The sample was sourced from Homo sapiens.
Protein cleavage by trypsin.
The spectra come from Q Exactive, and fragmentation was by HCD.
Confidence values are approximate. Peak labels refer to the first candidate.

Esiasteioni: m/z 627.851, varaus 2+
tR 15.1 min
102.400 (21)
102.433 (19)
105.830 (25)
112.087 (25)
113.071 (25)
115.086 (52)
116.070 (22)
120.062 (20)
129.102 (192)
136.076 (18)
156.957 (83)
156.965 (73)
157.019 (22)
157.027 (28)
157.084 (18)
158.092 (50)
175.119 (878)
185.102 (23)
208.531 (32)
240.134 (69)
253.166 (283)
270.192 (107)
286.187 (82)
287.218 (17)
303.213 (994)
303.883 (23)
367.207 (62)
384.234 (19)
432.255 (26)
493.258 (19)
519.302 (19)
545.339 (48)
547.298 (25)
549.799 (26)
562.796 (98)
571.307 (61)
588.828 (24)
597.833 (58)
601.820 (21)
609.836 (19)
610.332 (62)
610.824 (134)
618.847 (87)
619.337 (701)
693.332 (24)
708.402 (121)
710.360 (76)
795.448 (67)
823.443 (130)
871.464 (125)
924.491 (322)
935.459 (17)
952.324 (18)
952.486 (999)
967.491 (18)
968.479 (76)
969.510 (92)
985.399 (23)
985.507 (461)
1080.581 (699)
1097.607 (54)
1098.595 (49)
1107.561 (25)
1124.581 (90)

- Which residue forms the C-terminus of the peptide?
  It is arginine (R).

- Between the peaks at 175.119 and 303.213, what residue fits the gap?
  Observed 128.094, residue mass 128.095, matched to lysine (K).

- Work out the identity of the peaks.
  112.087,imm(R-NH3)
136.076,imm(Y)
158.092,y1-NH3
175.119,y1
253.166,b2-NH3
270.192,b2
286.187,y2-NH3
303.213,y2
367.207,b3-NH3
384.234,b3
432.255,y3
493.258,y7++
519.302,a4
545.339,y4
547.298,b4
562.796,y8-NH3++
571.307,y8++
618.847,precursor-H2O++
619.337,precursor-NH3++
693.332,b5-NH3
708.402,y5
710.360,b5
795.448,a6
823.443,b6
871.464,y6
924.491,a7
935.459,b7-NH3
952.486,b7
967.491,y7-H2O
968.479,y7-NH3
985.507,y7
1080.581,b8
1124.581,y8-NH3

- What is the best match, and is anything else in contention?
  IRNYYLEKR
Match confidence: high

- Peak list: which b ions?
  b2, b3, b4, b5, b6, b7 and b8.

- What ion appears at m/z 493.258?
  The annotation at m/z 493.258 is y7++, which stands for the last 7 residues (NYYLEKR), charge 2+.